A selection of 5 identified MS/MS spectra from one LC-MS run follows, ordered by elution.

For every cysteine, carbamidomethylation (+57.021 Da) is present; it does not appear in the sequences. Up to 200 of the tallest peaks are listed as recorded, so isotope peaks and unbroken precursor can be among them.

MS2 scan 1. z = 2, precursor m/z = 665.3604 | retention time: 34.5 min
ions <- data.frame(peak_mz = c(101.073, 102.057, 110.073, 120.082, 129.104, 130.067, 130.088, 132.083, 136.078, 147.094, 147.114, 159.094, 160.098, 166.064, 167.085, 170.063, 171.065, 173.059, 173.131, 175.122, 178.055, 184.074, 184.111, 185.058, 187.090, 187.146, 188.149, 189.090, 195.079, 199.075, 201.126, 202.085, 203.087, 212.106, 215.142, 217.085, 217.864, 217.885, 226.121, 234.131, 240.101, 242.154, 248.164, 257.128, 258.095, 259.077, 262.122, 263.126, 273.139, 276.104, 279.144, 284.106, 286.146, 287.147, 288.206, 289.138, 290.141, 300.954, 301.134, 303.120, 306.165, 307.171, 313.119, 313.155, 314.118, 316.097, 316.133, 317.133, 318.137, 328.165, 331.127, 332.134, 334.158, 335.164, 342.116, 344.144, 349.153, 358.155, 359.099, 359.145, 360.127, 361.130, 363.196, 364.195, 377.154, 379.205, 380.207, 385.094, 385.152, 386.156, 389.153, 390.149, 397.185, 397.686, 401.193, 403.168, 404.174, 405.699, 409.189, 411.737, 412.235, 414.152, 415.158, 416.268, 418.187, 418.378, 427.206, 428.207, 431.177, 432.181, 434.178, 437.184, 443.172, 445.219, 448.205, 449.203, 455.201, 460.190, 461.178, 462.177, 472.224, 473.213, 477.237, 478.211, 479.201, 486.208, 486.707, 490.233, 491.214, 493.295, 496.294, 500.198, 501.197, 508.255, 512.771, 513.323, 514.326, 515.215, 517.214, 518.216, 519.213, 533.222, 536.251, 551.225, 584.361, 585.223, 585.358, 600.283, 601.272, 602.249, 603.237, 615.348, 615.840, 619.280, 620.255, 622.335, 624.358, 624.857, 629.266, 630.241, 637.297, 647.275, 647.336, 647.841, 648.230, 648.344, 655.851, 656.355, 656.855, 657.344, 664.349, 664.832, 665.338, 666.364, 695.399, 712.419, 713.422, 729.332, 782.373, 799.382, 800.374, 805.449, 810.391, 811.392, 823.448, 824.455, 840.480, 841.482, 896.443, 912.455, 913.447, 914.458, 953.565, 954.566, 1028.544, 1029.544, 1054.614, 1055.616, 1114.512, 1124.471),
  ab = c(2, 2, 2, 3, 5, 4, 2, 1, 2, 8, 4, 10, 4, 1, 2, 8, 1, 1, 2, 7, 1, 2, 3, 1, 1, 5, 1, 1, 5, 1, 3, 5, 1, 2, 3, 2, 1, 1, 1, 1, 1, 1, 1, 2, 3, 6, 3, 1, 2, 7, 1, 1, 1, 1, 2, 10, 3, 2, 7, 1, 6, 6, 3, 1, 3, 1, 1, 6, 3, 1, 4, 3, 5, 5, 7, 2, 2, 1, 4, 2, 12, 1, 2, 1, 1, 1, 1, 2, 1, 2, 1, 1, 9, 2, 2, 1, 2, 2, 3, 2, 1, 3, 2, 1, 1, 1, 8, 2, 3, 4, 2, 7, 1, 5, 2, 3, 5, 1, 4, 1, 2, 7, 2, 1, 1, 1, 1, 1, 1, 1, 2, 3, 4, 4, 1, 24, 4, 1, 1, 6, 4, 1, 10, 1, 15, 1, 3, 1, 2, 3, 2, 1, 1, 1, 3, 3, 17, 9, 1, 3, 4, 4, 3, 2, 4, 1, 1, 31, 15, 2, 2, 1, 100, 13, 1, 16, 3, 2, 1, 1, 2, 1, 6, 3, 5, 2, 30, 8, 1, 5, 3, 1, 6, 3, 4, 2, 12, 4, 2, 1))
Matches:
1. QM(+15.99)TIQQAPQIR | 0.99
PTMs: oxidation on M2 | Monoisotopic mass: 1328.6871 Da | Bonds covered: 9 of 10 | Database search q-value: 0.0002 | Neutral mass: 1328.706 Da | Order taken from the database: Q1-M2
Fragment ions: 101.07: a1; 175.12: y1; 212.11: b2-CH4SO; 258.10: b2-H2O; 259.08: b2-NH3; 276.10: b2; 288.21: y2; 313.16: b3-CH4SO; 328.17: internal-QQA; 359.15: b3-H2O; 360.13: b3-NH3; 361.13: b3-NH3 M+1; 377.15: b3; 416.27: y3; 472.22: b4-H2O; 473.21: b4-NH3; 490.23: b4; 496.29: y4-NH3; 513.32: y4; 514.33: y4 M+1; 584.36: y5; 600.28: b5-H2O; 601.27: b5-NH3; 656.36: precursor-H2O²⁺; 656.86: precursor-H2O²⁺ M+1; 695.40: y6-NH3; 712.42: y6; 713.42: y6 M+1; 729.33: b6-NH3; 799.38: b7-H2O; 800.37: b7-NH3; 823.45: y7-NH3; 824.46: y7-NH3 M+1; 840.48: y7; 841.48: y7 M+1; 896.44: b8-H2O; 953.57: y8; 954.57: y8 M+1; 1054.61: y9; 1055.62: y9 M+1

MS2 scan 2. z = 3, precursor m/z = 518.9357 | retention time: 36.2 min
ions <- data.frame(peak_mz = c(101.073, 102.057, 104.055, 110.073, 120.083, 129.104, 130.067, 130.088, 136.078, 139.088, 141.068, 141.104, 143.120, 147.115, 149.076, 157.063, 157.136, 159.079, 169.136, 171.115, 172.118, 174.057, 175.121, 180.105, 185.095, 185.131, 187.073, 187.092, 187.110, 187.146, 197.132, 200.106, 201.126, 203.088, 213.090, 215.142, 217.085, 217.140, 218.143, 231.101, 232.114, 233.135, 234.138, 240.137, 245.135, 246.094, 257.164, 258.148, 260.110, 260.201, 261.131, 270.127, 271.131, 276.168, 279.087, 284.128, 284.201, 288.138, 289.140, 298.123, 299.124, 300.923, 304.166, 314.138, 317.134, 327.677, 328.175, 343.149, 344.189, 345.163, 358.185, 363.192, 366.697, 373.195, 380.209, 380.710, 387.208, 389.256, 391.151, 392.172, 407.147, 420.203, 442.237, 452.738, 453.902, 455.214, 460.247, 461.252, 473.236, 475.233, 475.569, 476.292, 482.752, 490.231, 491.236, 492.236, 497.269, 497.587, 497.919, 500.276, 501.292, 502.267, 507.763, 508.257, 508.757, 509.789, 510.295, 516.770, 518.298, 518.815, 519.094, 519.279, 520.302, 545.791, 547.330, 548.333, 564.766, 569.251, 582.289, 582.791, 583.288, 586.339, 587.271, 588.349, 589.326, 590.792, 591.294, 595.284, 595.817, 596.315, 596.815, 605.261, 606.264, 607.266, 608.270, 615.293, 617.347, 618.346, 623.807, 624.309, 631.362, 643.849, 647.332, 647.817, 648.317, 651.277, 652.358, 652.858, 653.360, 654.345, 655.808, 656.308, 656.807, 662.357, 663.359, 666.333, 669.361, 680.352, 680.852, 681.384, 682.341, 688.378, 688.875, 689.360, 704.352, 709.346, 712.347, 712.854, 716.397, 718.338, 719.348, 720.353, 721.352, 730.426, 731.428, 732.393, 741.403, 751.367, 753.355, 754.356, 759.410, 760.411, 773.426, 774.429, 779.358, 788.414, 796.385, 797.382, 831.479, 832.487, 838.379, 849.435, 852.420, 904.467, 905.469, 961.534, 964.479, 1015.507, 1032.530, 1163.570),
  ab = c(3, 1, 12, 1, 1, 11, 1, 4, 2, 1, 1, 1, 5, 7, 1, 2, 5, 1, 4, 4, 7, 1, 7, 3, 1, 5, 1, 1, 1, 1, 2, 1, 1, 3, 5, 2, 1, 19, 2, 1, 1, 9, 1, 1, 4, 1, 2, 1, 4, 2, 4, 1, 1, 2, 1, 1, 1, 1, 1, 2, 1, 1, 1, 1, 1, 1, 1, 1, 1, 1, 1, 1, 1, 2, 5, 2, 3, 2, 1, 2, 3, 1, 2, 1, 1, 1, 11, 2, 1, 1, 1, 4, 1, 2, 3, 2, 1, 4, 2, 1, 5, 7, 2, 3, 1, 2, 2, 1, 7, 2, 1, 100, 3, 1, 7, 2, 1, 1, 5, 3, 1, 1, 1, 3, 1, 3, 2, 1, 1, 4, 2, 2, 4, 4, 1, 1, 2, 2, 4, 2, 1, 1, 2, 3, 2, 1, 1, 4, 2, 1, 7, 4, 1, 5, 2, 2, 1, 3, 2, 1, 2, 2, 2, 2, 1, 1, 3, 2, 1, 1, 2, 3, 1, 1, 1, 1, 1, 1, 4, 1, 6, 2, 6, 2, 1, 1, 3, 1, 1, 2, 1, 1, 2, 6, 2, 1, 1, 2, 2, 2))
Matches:
1. GM(+15.99)LHNLNPDASITR | 0.99
PTMs: oxidation on M2 | Monoisotopic mass: 1553.7620 Da | Bonds covered: 10 of 13 | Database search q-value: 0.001 | Neutral mass: 1553.785 Da | Order taken from the database: G1-H4
Fragment ions: 104.06: immonium M; 110.07: immonium H; 141.07: b2-CH4SO; 175.12: y1; 276.17: y2; 380.21: y7²⁺; 380.71: y7²⁺ M+1; 389.26: y3; 455.21: b4; 476.29: y4; 547.33: y5; 548.33: y5 M+1; 569.25: b5; 618.35: b6-CH4SO; 654.35: a6; 662.36: y6; 663.36: y6 M+1; 682.34: b6; 732.39: b7-CH4SO; 741.40: y7-H2O; 759.41: y7; 760.41: y7 M+1; 779.36: b7-NH3; 796.39: b7; 797.38: b7 M+1; 1015.51: b10-CH4SO
Looks chimeric with: MLM(+15.99)MQMGQKPSEK [z=3] - 147.12: y1; 245.14: b2; 363.19: y3; 392.17: b3; 460.25: y4; 651.28: b5; 773.43: y7; 904.47: y8; 1032.53: y9; 1163.57: y10

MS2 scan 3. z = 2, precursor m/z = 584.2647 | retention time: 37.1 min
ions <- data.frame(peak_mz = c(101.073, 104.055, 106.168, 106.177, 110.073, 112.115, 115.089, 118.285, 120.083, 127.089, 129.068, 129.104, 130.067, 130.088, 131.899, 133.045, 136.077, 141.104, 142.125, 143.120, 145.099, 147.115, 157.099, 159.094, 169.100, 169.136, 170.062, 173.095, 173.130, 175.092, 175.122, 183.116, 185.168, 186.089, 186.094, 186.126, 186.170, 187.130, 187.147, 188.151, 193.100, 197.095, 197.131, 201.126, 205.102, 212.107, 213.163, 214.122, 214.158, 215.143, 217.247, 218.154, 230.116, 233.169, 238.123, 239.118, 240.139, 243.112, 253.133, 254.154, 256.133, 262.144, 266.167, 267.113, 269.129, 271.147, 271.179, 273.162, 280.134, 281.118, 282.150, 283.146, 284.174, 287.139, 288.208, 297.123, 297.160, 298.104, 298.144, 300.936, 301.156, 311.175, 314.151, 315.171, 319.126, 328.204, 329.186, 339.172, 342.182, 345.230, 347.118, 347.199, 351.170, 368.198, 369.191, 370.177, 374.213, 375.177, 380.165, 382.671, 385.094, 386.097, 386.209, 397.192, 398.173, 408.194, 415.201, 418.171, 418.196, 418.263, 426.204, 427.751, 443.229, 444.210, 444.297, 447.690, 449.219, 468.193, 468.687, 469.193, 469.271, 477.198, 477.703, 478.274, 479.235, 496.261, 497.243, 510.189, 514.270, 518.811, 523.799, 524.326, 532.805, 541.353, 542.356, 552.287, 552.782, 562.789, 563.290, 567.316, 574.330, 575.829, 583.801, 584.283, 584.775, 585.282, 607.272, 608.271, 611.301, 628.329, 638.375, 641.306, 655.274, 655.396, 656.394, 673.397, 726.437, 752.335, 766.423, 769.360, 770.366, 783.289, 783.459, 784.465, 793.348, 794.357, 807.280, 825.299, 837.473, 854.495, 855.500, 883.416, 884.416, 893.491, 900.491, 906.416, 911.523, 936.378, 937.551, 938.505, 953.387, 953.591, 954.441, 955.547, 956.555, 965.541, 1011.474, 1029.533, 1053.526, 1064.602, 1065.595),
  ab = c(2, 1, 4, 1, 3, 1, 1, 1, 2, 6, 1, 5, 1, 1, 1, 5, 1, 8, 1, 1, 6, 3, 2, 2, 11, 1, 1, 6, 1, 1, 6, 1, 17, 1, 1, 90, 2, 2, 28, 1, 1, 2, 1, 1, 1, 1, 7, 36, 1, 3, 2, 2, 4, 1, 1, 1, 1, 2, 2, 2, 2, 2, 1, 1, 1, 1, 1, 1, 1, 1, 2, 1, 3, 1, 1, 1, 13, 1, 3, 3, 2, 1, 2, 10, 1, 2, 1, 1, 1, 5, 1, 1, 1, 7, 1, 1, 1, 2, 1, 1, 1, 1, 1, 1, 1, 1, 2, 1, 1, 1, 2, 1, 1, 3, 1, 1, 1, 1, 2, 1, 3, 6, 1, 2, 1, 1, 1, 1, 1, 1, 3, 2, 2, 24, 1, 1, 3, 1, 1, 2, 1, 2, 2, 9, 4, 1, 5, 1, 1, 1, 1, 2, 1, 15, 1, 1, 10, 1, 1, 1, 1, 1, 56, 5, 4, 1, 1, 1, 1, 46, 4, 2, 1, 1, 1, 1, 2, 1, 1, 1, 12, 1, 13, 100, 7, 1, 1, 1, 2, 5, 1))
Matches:
1. TICWYCHK | 0.90
PTMs: only the fixed ones | Monoisotopic mass: 1166.5001 Da | Bonds covered: 6 of 7 | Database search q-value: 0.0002 | Neutral mass: 1166.515 Da | Order taken from the database: T1-I2
Fragment ions: 110.07: immonium H; 129.10: y1-H2O; 130.09: y1-NH3; 133.05: immonium C(cam); 136.08: immonium Y; 147.12: y1; 159.09: immonium W; 187.15: a2; 188.15: a2 M+1; 197.13: b2-H2O; 215.14: b2; 266.17: y2-H2O; 284.17: y2; 375.18: b3; 444.21: y3; 468.69: y6-NH3²⁺; 469.19: y6-NH3²⁺ M+1; 477.20: y6²⁺; 477.70: y6²⁺ M+1; 607.27: y4; 608.27: y4 M+1; 793.35: y5; 794.36: y5 M+1; 936.38: y6-NH3; 953.39: y6
Looks chimeric with: NVTAGANPVGIR [z=2] - 175.12: y1; 214.12: b2; 288.21: y2; 315.17: b3; 345.23: y3; 386.21: b4; 443.23: b5; 444.30: y4; 514.27: b6; 541.35: y5; 655.40: y6; 726.44: y7; 783.46: y8; 854.50: y9; 955.55: y10

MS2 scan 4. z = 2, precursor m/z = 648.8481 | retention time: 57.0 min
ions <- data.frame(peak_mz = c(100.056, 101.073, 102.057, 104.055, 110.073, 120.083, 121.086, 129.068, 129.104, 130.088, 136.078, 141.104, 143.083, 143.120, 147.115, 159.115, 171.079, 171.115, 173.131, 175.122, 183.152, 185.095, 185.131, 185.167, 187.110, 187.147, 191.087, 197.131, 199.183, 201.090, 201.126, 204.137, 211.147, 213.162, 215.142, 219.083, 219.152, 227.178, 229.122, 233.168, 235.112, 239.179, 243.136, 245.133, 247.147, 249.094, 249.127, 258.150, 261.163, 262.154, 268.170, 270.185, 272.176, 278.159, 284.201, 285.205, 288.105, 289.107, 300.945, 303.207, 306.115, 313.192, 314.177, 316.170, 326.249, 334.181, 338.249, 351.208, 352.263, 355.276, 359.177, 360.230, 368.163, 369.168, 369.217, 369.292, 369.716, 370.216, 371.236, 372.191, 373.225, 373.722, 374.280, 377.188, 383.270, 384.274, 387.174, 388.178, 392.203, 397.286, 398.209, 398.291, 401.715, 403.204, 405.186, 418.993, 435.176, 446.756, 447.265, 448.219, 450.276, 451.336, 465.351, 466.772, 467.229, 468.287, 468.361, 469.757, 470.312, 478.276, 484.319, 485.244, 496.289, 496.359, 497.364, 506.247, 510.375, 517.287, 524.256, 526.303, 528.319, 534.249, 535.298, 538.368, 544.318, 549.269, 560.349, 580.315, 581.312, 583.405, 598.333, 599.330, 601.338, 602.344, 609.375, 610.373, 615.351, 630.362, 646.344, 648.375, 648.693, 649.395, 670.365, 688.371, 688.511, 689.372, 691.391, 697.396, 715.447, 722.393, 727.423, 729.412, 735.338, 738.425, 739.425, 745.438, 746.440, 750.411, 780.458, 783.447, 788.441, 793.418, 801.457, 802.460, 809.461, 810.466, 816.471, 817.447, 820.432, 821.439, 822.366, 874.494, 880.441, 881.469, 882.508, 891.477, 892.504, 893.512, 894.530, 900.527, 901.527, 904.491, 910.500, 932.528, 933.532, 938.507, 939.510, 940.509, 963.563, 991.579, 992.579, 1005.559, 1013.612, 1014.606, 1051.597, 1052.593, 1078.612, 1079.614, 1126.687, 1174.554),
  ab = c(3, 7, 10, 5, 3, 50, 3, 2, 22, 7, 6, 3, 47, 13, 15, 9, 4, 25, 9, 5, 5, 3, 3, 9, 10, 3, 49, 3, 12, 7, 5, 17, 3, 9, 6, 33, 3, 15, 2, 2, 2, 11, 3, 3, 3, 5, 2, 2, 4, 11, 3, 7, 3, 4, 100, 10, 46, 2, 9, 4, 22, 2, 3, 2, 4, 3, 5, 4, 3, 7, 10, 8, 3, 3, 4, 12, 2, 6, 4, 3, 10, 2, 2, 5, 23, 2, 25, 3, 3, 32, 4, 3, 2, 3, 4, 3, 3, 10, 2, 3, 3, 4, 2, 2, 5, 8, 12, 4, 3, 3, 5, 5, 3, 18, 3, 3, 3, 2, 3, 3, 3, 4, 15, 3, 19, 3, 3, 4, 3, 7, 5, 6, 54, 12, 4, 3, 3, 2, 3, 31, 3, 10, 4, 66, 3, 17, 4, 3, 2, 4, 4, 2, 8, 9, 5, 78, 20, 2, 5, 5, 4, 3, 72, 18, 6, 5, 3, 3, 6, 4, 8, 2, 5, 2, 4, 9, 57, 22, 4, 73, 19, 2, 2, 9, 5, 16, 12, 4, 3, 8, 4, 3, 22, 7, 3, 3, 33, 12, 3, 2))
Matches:
1. SMSVFPIGTVMK | 0.99
PTMs: none | Monoisotopic mass: 1295.6618 Da | Bonds covered: 8 of 11 | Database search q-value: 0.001 | Neutral mass: 1295.682 Da | Order taken from the database: S1-M2, P6-I7, T9-V10
Fragment ions: 104.06: immonium M; 120.08: immonium F; 121.09: immonium F M+1; 129.10: y1-H2O; 130.09: y1-NH3; 147.12: y1; 191.09: a2; 219.08: b2; 258.15: internal-GTV; 268.17: internal-PIG; 278.16: y2; 288.11: b3-H2O; 289.11: b3-H2O M+1; 306.12: b3; 316.17: internal-SVF-H2O; 334.18: internal-SVF; 369.22: internal-PIGT; 371.24: internal-IGTV; 373.23: y7²⁺; 377.19: a4; 387.17: b4-H2O; 388.18: b4-H2O M+1; 405.19: b4; 446.76: y8²⁺; 468.29: internal-PIGTV; 478.28: y4; 496.29: y9²⁺; 517.29: y5-H2O; 534.25: b5-H2O; 535.30: y5; 599.33: internal-PIGTVM; 727.42: y7-H2O; 745.44: y7; 746.44: y7 M+1; 874.49: y8-H2O; 892.50: y8; 893.51: y8 M+1; 991.58: y9; 992.58: y9 M+1; 1078.61: y10; 1079.61: y10 M+1
Looks chimeric with: GLLIVLSGPSGVGK [z=2] - 171.12: b2; 204.14: y2; 284.20: b3; 303.21: y3; 360.23: y4; 397.29: b4; 447.27: y5; 496.36: b5; 544.32: y6; 601.34: y7; 688.37: y8; 801.46: y9; 900.53: y10; 1013.61: y11

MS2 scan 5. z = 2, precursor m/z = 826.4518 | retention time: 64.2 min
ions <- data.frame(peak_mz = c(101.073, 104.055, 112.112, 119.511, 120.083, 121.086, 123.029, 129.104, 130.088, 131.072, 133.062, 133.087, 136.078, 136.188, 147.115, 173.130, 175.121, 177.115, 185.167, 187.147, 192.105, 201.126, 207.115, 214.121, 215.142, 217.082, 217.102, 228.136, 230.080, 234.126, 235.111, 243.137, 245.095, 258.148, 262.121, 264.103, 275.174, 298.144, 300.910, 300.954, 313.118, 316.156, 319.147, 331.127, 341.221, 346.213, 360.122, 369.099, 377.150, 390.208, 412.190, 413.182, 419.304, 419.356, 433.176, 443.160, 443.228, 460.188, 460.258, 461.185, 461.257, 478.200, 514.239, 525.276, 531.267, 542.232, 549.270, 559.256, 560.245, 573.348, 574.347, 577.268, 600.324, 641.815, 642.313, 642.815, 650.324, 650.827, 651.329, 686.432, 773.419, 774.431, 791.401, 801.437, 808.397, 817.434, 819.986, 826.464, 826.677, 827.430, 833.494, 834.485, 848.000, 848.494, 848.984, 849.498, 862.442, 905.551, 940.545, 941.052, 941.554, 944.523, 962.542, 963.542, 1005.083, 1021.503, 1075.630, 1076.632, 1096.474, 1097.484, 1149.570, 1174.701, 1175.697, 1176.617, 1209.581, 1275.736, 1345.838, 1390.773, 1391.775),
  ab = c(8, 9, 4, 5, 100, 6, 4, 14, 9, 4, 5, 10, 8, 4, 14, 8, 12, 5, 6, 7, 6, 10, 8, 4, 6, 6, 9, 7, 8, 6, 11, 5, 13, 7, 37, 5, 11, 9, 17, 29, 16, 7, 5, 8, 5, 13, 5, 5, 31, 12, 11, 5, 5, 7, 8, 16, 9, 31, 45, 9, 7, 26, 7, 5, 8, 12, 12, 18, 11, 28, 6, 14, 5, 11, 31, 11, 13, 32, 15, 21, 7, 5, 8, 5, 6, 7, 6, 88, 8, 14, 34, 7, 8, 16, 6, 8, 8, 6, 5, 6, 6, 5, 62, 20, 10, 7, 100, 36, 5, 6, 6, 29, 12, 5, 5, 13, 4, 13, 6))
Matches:
1. FNDTVIEFLINAQK | 0.99
PTMs: none | Monoisotopic mass: 1650.8617 Da | Bonds covered: 12 of 13 | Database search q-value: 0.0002 | Neutral mass: 1650.889 Da | Order taken from the database: F1-N2
Fragment ions: 101.07: immonium Q; 120.08: immonium F; 121.09: immonium F M+1; 129.10: y1-H2O; 130.09: y1-NH3; 147.12: y1; 173.13: internal-TV-CO; 201.13: internal-TV; 215.14: internal-IE-CO; 228.14: internal-IN; 230.08: internal-ND; 234.13: a2; 243.14: internal-IE; 245.10: b2-NH3; 258.15: y2-NH3; 262.12: b2; 275.17: y2; 298.14: internal-DTV-H2O; 313.12: internal-NDT-H2O; 316.16: internal-DTV; 331.13: internal-NDT; 341.22: internal-LIN; 346.21: y3; 360.12: b3-NH3; 377.15: b3; 390.21: internal-IEF; 443.23: y4-NH3; 460.19: b4-H2O; 460.26: y4; 461.26: y4 M+1; 478.20: b4; 549.27: a5; 559.26: b5-H2O; 560.25: b5-NH3; 573.35: y5; 574.35: y5 M+1; 577.27: b5; 686.43: y6; 833.49: y7; 944.52: y8-H2O; 962.54: y8; 963.54: y8 M+1; 1075.63: y9; 1076.63: y9 M+1; 1174.70: y10; 1175.70: y10 M+1; 1275.74: y11; 1390.77: y12; 1391.78: y12 M+1

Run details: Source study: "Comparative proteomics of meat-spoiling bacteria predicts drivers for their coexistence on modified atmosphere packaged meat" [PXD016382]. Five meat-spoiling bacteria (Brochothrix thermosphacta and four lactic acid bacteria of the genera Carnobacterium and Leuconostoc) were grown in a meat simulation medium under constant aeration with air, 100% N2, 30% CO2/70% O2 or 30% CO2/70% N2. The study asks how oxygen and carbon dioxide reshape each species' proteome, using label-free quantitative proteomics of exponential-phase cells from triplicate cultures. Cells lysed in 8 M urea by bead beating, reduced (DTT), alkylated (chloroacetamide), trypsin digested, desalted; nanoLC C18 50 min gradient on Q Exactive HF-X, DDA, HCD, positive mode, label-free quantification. Sample conditions: material: bacterial cells; medium: meat simulation medium; time: exponential growth phase. Enzyme used for proteolysis: trypsin. Peptides were fragmented with HCD and the spectra were recorded on Q Exactive HF-X.